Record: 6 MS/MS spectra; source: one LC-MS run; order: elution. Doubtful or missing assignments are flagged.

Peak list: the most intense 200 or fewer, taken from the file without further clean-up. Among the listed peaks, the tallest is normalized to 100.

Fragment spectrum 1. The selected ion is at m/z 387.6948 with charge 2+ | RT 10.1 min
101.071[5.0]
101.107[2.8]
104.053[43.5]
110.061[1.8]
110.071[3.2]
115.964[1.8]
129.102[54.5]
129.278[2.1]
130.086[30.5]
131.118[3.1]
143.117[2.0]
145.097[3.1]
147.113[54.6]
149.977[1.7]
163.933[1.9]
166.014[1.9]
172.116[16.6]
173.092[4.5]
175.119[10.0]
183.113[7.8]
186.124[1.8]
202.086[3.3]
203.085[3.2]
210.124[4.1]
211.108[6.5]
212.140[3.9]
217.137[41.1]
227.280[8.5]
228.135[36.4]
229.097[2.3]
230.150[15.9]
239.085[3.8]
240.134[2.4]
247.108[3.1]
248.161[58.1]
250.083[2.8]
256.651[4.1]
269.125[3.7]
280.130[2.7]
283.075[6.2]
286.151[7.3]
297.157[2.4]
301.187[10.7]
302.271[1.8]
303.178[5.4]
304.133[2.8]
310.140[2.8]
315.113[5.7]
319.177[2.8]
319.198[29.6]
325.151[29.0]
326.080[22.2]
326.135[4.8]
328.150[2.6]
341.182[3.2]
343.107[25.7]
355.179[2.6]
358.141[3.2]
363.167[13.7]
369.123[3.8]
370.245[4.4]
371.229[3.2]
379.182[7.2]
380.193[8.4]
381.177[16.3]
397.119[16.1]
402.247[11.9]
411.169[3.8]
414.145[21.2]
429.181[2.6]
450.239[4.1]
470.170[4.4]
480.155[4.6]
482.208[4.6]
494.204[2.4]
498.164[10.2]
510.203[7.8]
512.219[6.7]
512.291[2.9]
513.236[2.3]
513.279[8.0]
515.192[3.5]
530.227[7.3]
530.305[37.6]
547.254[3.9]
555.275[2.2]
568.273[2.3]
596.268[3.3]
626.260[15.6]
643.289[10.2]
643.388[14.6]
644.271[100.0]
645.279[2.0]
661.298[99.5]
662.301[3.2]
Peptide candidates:
- LD(-18.01)NMATK 0.90
Bonds covered: 6 of 6
Ion assignments: y_6-NH3 (644.27), y_6 (661.30), y_2 (248.16), y_1 (147.11), y_1-H2O (129.10), imm(M) (104.05), y_1-NH3 (130.09), y_3 (319.20), b_3 (325.15), int(D(-18.01)NM) (343.11), int(D(-18.01)NMA) (414.15), y_2-H2O (230.15), y_3-H2O (301.19), y_6-H2O (643.29), a_2 (183.11), b_5-NH3 (510.20), prec-NH3^2+ (379.18), b_2 (211.11), int(AT) (173.09), y_4 (450.24), y_5-NH3 (547.25), int(MA) (203.09), y_6 13C (662.30), int(AT-CO) (145.10), int(MAT) (304.13), imm(K) (101.11), a_3 (297.16), y_6-NH3 13C (645.28)

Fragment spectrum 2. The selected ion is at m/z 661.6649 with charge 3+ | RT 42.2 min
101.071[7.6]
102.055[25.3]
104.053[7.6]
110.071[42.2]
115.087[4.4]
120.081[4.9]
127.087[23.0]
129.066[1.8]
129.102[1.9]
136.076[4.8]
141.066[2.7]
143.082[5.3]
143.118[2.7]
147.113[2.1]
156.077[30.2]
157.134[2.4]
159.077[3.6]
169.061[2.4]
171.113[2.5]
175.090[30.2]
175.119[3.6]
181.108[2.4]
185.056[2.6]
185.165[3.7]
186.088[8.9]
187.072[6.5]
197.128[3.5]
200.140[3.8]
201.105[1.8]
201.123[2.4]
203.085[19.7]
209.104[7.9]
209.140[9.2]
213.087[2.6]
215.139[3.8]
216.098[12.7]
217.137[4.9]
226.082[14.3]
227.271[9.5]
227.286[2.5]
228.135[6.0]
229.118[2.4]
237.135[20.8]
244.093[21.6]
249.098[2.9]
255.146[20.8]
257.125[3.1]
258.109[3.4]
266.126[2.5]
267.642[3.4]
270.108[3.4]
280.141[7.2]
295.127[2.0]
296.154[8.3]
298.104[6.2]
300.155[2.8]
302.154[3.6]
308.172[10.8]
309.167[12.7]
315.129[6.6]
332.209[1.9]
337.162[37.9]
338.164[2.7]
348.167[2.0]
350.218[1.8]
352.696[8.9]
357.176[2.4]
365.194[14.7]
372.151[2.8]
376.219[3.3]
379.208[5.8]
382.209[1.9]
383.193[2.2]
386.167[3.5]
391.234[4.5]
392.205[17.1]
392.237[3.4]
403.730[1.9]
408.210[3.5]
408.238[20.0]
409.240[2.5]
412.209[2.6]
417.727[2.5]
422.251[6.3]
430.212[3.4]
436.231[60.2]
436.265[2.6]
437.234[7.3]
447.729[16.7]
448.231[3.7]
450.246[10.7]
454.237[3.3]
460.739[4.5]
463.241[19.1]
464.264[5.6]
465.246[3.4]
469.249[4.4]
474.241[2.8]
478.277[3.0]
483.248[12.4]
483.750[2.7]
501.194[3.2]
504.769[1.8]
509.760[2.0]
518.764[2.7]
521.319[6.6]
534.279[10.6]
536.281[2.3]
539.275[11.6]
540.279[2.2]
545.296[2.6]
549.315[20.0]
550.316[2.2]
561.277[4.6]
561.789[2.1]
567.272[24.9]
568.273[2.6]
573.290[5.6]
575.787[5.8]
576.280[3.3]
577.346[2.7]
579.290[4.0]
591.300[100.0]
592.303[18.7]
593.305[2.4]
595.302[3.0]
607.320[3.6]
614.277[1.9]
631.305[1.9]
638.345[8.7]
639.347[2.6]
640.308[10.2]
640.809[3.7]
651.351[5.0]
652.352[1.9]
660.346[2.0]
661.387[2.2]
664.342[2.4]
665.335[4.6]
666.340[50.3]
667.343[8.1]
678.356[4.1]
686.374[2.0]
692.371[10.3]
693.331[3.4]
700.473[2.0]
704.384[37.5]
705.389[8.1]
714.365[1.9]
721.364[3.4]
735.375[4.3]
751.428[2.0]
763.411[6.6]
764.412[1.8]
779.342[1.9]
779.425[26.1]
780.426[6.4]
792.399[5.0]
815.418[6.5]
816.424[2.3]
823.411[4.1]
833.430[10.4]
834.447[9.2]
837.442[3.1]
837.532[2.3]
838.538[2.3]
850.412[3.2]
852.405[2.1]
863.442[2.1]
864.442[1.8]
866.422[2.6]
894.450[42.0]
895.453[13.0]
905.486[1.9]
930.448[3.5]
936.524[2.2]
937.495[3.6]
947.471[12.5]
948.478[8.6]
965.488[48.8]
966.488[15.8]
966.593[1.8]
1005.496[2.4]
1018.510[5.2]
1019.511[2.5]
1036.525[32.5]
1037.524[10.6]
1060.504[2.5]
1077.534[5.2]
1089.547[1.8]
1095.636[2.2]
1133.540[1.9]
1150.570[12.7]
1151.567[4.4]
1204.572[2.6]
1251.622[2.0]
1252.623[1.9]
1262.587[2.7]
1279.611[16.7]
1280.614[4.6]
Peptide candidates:
- AMVQHVIDAANELGAAHVH 0.90
Bonds covered: 17 of 18
Ion assignments: y_6 (591.30), b_6 (666.34), b_9 (965.49), imm(H) (110.07), b_8 (894.45), int(GAAH) (337.16), y_7 (704.38), b_10 (1036.53), y_1 (156.08), a_2 (175.09), b_7 (779.43), imm(E) (102.06), b_5 (567.27), int(NE) (244.09), y_2-H2O (237.14), y_2 (255.15), b_2 (203.09), y_4 (463.24), y_6 13C (592.30), y_3 (392.21), b_12 (1279.61), b_8^2+ (447.73), b_9 13C (966.49), int(VQH) (365.19), int(NE-H2O) (226.08), b_8 13C (895.45), b_11 (1150.57), int(NE-CO) (216.10), y_9 (947.47), b_9^2+ (483.25), a_5 (539.28), int(AHV) (308.17), b_10 13C (1037.52), y_5 (534.28), y_8 (833.43), b_12^2+ (640.31), int(AN) (186.09), y_7^2+ (352.70), a_6 (638.35), y_9 13C (948.48), y_6^2+ (296.15), b_6 13C (667.34), y_7 13C (705.39), int(AH) (209.10), imm(Q) (101.07), imm(M) (104.05), int(AAH) (280.14), int(ANE) (315.13), int(DA) (187.07), y_8-H2O (815.42), b_7 13C (780.43), int(VQ) (228.14), int(AAHV) (379.21), b_11^2+ (575.79), int(VQHV) (464.26), int(AA) (143.08), y_10 (1018.51), b_12 13C (1280.61), b_11 13C (1151.57), int(AA-CO) (115.09), int(VQ-CO) (200.14), b_12^2+ 13C (640.81), b_8^2+ 13C (448.23), b_3 (302.15), a_9 (937.50), int(DA-CO) (159.08), y_9-NH3 (930.45), y_8-H2O^2+ (408.21), int(AANE) (386.17), int(HVID) (465.25), int(DAA) (258.11), y_5^2+ (267.64), b_4 (430.21), int(AAN) (257.13), int(QHVI) (478.28), int(IDA) (300.16), int(DAAN) (372.15), y_9^2+ (474.24), int(GAAH) 13C (338.16), b_12-NH3 (1262.59), int(LG-CO) (143.12), b_9^2+ 13C (483.75), b_10^2+ (518.76), y_12 (1204.57), a_6 13C (639.35), b_5 13C (568.27), int(LG) (171.11), int(QH) (266.13), y_10 13C (1019.51), int(ID-CO) (201.12), y_6 13C2 (593.31), int(NEL) (357.18), int(ID) (229.12), int(AH-CO) (181.11), y_8-H2O 13C (816.42), a_5 13C (540.28), a_12 (1251.62), a_7 (751.43), y_10^2+ (509.76), b_12-H2O^2+ (631.31), b_11-NH3 (1133.54), a_12 13C (1252.62), y_11 (1089.55), int(HVI) (350.22), int(GA) (129.07)

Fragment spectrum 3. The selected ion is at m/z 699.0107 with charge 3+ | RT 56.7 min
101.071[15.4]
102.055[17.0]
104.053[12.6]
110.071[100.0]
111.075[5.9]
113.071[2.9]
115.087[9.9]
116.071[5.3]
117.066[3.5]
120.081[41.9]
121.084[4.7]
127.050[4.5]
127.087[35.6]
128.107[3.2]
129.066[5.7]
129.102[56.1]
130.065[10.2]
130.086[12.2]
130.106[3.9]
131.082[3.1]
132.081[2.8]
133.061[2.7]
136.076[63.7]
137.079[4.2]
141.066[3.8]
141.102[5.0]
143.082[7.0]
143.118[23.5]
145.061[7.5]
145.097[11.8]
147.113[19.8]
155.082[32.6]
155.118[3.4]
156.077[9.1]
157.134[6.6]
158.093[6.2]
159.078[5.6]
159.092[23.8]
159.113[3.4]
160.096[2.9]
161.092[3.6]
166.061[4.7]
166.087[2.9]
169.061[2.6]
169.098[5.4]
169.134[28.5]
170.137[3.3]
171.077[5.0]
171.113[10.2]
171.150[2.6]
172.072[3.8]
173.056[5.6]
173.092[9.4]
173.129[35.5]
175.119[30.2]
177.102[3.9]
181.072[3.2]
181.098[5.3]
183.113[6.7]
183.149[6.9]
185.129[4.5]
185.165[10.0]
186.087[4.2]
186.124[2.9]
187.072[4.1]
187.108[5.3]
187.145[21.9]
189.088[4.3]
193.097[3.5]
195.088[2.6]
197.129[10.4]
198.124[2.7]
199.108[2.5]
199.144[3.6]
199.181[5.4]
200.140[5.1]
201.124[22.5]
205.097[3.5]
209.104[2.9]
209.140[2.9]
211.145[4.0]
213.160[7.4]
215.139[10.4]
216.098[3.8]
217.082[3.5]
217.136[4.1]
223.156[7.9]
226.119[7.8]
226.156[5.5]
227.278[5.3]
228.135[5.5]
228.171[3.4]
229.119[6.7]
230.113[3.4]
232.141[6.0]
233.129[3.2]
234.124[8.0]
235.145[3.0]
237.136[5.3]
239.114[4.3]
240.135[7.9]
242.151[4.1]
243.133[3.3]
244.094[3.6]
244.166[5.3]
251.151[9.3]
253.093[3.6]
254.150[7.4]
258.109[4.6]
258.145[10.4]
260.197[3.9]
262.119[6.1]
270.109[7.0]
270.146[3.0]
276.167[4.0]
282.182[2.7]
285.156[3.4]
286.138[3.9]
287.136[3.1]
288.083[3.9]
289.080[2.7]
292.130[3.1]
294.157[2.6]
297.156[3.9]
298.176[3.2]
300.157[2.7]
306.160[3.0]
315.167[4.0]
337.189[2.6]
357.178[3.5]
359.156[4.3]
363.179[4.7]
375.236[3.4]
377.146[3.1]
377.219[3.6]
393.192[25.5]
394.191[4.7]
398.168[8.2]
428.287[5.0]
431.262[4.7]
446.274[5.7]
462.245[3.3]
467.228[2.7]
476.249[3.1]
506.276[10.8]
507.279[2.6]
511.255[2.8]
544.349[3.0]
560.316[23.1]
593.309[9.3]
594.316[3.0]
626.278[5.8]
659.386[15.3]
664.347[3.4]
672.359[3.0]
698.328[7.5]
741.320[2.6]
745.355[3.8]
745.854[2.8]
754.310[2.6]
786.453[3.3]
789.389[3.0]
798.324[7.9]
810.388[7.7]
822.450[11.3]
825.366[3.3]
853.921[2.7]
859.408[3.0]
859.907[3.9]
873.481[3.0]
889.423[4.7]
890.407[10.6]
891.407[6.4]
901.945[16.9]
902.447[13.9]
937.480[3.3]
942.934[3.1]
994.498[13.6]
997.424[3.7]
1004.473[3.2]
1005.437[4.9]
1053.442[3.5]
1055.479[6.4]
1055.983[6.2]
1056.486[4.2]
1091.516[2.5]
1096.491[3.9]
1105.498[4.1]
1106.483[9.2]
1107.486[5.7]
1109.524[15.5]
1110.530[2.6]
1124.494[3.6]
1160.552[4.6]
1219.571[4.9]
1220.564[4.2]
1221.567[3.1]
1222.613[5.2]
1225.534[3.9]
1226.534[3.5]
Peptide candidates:
- SIGFAPGDQLDGDYVNAVTR 0.99
Bonds covered: 15 of 19
Ion assignments: imm(Y) (136.08), imm(F) (120.08), a_2 (173.13), y_1 (175.12), y_5 (560.32), b_2 (201.12), y_10 (1109.52), imm(Q) (101.07), y_6 (659.39), y_9 (994.50), y_7 (822.45), b_3 (258.15), int(PGDQ) (398.17), b_3-H2O (240.14), int(APG) (226.12), y_15^2+ (810.39), int(PGD) (270.11), b_2-H2O (183.11), y_1-NH3 (158.09), int(PGDQLD) (626.28), y_4 (446.27), y_11 (1222.61), imm(F) 13C (121.08), imm(Y) 13C (137.08), y_2 (276.17), int(LDG) (286.14), int(DGD) (288.08), b_8 (745.36), int(DQL) (357.18), y_3 (375.24), int(VNA) (285.16), y_8 (937.48), b_5 (476.25), int(PGDQL) (511.26), y_10 13C (1110.53), y_10-H2O (1091.52)

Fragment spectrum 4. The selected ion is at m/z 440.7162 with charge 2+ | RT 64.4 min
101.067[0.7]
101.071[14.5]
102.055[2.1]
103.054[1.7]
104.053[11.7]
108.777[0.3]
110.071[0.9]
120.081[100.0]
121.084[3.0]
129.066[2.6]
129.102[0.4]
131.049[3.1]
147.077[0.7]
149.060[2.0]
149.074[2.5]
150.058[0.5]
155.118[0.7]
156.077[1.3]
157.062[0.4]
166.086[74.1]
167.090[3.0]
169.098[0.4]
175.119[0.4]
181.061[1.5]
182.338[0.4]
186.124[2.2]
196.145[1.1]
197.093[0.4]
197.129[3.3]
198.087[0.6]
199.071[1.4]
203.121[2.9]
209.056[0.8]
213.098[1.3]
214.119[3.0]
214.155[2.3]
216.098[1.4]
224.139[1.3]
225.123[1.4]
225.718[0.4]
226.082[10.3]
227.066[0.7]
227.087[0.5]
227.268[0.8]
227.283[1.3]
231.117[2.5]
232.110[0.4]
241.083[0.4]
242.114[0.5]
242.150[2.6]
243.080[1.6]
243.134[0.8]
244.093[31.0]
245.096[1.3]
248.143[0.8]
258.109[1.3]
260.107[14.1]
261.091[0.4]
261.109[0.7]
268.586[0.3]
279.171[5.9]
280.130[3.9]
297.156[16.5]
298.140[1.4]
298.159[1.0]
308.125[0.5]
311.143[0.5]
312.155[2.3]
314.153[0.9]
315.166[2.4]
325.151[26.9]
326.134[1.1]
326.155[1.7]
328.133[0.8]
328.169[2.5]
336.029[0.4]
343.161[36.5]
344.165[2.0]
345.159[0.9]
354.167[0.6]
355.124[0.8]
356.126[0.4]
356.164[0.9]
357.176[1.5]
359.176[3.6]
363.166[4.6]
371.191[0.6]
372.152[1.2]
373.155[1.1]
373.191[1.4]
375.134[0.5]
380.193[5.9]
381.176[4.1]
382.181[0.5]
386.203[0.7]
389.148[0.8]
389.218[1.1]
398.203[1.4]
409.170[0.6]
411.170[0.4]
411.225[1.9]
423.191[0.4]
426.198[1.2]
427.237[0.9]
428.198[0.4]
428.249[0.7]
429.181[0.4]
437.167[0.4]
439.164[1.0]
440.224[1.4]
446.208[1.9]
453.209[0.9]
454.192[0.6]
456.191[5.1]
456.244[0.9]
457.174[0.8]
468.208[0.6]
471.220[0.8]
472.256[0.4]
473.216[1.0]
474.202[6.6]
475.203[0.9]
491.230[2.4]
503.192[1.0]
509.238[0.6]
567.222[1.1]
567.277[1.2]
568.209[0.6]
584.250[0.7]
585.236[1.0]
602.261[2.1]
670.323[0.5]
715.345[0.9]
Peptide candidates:
- ENVMQLF 0.95
Bonds covered: 5 of 6
Ion assignments: imm(F) (120.08), y_1 (166.09), b_3 (343.16), b_2 (244.09), b_3-H2O (325.15), imm(Q) (101.07), int(MQ) (260.11), imm(M) (104.05), b_2-H2O (226.08), b_4 (474.20), y_2 (279.17), b_4-H2O (456.19), int(VMQ) (359.18), imm(F) 13C (121.08), int(NV) (214.12), y_1 13C (167.09), int(VM-CO) (203.12), int(QL) (242.15), int(VM) (231.12), a_3 (315.17), int(QL-CO) (214.16), int(NV-CO) (186.12), b_5 (602.26), a_1 (102.06), b_3 13C (344.17), a_4 (446.21), b_3-H2O 13C (326.16), int(MQL) (373.19), a_2 (216.10), b_2 13C (245.10), y_3-H2O (389.22), b_3-NH3 (326.13), int(NVMQ) (473.22), b_5-NH3 (585.24), int(NVM) (345.16), b_4 13C (475.20), b_6 (715.35), b_4-NH3 (457.17), b_2-NH3 (227.07), int(MQ) 13C (261.11), b_5-H2O (584.25), b_2-H2O 13C (227.09), int(MQ-CO) (232.11), int(VMQL) (472.26)

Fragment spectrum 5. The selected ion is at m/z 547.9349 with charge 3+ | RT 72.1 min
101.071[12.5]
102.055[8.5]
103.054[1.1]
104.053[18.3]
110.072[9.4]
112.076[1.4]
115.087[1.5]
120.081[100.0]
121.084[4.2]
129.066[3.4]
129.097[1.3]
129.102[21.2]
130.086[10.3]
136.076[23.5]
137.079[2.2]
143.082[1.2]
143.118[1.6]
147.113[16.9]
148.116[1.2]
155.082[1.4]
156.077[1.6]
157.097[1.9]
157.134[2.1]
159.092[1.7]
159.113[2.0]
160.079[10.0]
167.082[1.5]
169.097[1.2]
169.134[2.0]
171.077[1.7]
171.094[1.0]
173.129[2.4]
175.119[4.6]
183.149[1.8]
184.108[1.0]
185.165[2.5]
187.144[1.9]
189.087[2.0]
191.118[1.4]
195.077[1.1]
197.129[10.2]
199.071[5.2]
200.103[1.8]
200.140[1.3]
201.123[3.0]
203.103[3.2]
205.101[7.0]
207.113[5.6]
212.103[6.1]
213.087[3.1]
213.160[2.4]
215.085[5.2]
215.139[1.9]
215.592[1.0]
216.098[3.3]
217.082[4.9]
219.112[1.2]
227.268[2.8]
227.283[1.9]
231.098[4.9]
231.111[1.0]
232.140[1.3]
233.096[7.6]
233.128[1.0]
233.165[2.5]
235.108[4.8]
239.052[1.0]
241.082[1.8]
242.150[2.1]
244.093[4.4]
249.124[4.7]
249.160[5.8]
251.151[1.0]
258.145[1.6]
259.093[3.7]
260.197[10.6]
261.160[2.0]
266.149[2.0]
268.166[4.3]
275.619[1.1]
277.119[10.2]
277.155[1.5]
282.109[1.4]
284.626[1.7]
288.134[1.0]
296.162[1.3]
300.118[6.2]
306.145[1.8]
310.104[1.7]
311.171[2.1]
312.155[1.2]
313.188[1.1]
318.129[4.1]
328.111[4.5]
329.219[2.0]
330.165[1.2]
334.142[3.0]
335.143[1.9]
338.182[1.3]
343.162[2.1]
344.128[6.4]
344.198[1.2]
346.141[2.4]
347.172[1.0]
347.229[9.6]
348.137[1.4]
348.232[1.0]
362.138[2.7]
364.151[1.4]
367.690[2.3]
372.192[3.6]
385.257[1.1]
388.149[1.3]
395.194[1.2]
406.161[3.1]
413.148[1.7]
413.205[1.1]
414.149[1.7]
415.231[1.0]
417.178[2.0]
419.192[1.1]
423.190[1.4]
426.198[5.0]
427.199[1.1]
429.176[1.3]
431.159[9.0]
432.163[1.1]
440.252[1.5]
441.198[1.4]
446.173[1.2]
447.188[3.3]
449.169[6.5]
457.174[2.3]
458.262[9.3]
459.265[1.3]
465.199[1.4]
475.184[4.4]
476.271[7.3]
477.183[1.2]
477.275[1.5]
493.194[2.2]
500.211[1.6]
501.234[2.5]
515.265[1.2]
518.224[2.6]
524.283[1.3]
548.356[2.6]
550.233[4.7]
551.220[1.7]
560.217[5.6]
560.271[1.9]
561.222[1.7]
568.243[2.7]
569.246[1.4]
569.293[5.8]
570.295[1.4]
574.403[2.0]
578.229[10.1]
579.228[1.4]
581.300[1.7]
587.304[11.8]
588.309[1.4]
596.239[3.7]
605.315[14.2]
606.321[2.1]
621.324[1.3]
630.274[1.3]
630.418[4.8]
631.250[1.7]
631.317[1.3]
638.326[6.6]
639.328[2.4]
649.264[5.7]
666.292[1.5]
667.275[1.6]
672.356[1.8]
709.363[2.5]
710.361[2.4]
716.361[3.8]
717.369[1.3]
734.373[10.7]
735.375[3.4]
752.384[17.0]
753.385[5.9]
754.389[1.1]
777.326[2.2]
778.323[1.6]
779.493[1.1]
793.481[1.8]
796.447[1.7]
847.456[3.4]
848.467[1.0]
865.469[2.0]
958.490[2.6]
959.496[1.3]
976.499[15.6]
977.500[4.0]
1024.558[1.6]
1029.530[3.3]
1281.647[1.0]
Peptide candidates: unassigned

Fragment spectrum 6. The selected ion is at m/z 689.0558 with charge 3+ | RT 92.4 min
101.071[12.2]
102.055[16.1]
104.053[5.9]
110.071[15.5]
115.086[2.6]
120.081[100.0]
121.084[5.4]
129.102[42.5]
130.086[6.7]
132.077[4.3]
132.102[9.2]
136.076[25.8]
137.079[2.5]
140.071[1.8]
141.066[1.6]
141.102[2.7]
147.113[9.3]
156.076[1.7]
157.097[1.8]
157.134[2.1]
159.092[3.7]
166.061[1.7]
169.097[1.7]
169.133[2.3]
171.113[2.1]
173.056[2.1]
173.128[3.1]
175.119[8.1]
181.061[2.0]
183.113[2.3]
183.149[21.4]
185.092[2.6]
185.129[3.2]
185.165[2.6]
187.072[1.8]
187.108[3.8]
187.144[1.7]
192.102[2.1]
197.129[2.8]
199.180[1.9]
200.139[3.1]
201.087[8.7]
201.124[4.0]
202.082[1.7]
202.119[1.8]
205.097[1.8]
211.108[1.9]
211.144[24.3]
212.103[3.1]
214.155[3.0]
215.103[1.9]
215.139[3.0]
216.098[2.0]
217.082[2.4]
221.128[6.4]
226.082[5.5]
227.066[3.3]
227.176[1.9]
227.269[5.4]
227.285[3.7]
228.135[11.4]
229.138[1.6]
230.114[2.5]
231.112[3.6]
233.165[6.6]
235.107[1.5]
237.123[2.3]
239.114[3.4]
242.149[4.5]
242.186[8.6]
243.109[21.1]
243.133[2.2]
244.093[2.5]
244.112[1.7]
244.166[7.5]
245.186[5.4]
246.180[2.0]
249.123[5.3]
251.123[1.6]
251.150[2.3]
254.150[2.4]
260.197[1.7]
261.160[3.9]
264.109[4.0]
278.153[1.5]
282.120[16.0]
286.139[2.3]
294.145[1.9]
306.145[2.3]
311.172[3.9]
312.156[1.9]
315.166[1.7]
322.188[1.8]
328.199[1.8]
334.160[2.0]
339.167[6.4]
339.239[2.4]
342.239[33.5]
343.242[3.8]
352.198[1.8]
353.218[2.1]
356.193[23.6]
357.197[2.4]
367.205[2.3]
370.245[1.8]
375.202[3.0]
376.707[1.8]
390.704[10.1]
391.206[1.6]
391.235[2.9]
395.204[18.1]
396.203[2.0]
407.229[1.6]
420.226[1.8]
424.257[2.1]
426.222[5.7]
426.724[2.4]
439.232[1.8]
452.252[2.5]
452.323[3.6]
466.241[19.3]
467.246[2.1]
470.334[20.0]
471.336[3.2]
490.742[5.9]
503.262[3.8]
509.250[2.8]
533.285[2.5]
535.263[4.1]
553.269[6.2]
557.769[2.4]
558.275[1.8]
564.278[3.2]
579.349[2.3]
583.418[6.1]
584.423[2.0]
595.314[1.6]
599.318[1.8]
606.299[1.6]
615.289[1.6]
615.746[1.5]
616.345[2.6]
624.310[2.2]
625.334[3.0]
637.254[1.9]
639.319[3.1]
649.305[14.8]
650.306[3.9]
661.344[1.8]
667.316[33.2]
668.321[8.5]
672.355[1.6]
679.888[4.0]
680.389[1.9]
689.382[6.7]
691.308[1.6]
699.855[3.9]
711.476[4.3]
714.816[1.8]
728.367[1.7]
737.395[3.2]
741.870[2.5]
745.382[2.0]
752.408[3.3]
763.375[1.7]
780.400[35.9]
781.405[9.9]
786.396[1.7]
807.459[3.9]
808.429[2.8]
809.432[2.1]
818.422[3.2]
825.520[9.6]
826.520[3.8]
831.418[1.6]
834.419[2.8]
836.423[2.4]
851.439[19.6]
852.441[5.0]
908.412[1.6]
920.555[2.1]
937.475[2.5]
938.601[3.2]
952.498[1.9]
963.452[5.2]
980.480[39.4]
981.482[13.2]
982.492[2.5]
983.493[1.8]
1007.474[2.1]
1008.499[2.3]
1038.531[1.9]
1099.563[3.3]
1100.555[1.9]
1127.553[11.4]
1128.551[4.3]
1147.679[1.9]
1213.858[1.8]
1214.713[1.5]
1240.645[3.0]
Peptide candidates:
- (+43.01)-THLASNLAEFLNQLKPLL 0.85
- anything else 0.15
Bonds covered: 16 of 17
Ion assignments: imm(F) (120.08), b_9 (980.48), b_7 (780.40), y_3 (342.24), b_6 (667.32), int(PL) (211.14), int(LNQ) (356.19), int(PL-CO) (183.15), int(NQ) (243.11), y_4 (470.33), b_8 (851.44), b_4 (466.24), b_3 (395.20), imm(E) (102.06), b_2 (282.12), imm(H) (110.07), b_6-H2O (649.31), b_9 13C (981.48), imm(Q) (101.07), int(NL) (228.14), b_10 (1127.55), b_7^2+ (390.70), b_7 13C (781.41), y_7 (825.52), y_1 (132.10), int(AE) (201.09), int(LK) (242.19), b_6 13C (668.32), int(FL-CO) (233.17), b_5 (553.27), y_5 (583.42), b_9^2+ (490.74), b_8^2+ (426.22), y_2 (245.19), imm(F) 13C (121.08), b_9-NH3 (963.45), b_8 13C (852.44), int(QL) (242.15), b_10 13C (1128.55), y_6 (711.48), b_5-H2O (535.26), b_2-H2O (264.11), int(FL) (261.16), b_6-H2O 13C (650.31), y_3 13C (343.24), int(FLNQ) (503.26), y_7 13C (826.52), y_4-H2O (452.32), a_7 (752.41), y_4 13C (471.34), int(LA) (185.13), y_8 (938.60), b_10^2+ (564.28), int(NL-CO) (200.14), a_6 (639.32), int(QL-CO) (214.16), int(FLN) (375.20), b_8-NH3 (834.42), b_9 13C2 (982.49), b_13^2+ (741.87), int(LNQ) 13C (357.20), b_8^2+ 13C (426.72), int(LKP) (339.24), int(HL) (251.15), a_3 (367.21), int(LA-CO) (157.13), b_4 13C (467.25), y_5 13C (584.42), b_6^2+ (334.16), y_2-H2O (227.18), int(HLA) (322.19), int(QLK) (370.25), b_9 13C3 (983.49), int(SN) (202.08), b_7-NH3 (763.38), int(SNL) (315.17), int(NQ) 13C (244.11), int(NL) 13C (229.14), b_7^2+ 13C (391.21), y_10 (1214.71)

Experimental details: The proteins were cleaved with trypsin. Fragmentation type: HCD.